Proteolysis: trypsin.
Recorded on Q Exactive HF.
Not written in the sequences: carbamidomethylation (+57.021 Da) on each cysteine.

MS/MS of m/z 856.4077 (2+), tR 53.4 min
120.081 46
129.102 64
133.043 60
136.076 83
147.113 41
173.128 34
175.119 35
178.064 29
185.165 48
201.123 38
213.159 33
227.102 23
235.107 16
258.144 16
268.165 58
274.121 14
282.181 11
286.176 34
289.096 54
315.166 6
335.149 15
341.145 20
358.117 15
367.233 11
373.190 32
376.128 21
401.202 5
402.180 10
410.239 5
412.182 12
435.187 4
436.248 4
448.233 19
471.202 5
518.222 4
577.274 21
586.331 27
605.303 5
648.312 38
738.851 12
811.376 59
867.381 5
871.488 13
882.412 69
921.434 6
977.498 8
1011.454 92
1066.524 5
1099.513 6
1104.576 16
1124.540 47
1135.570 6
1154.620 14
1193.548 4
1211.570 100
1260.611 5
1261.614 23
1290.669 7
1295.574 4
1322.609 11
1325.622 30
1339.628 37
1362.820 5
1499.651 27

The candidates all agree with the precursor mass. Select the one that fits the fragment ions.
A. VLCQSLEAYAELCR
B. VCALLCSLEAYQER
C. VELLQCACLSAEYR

A

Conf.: 99%
Labelled peaks: y10 at 1211.570 | y8 at 1011.454 | immonium Y at 136.076 | y7 at 882.412 | immonium C(cam) at 133.043 | y6 at 811.376 | internal CQ at 289.096 | a2 at 185.165 | y9 at 1124.540 | y5 at 648.312 | internal SL at 201.123 | y11 at 1339.628 | y1 at 175.119 | internal SL-28 at 173.128 | b2 at 213.159 | b3 at 373.190 | y12 at 1499.651 | internal CQS at 376.128 | y4 at 577.274 | y3 at 448.233 | internal AY at 235.107 | internal CQS-18 at 358.117 | y2 at 335.149 | internal LC at 274.121 | y11-17 at 1322.609 | internal LCQ at 402.180 | internal SLEA at 401.202 | internal EAYA at 435.187